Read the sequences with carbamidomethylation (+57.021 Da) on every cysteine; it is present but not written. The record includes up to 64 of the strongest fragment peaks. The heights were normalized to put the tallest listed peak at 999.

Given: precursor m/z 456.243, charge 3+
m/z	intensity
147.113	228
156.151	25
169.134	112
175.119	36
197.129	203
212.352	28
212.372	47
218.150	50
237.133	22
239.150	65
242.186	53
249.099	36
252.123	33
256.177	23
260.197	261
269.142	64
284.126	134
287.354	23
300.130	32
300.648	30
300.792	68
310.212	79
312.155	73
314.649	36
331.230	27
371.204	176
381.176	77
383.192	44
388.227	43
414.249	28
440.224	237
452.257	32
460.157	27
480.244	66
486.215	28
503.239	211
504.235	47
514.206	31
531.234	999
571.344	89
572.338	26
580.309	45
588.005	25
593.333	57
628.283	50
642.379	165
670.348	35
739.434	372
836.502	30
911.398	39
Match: VRDCPPADPVIK
Posterior probability: 99%
Mods: only the fixed ones
Matched intensity: 76%
Bond coverage: 9 of 11
Measured neutral mass: 1365.707 Da
Order not fixed by the main ion series: V1-R2, P9-V10
Fragment assignments: y1 at 147.113, int PV-28 at 169.134, int PV at 197.129, b2-17 at 239.150, y2-18 at 242.186, b2 at 256.177, y2 at 260.197, int PAD at 284.126, int PVI at 310.212, int DPV at 312.155, b5^2+ at 314.649, b3 at 371.204, int PPAD at 381.176, int ADPV at 383.192, int PADPV at 480.244, a4 at 503.239, b4-17 at 514.206, b4 at 531.234, y5 at 571.344, int PADPVI at 593.333, b5 at 628.283, y6 at 642.379, y7 at 739.434, b8 at 911.398

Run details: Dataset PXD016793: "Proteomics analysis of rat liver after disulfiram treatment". organism=Rattus norvegicus. Protein digestion was performed with trypsin. The measurements used Q Exactive as the mass spectrometer and HCD for fragmentation.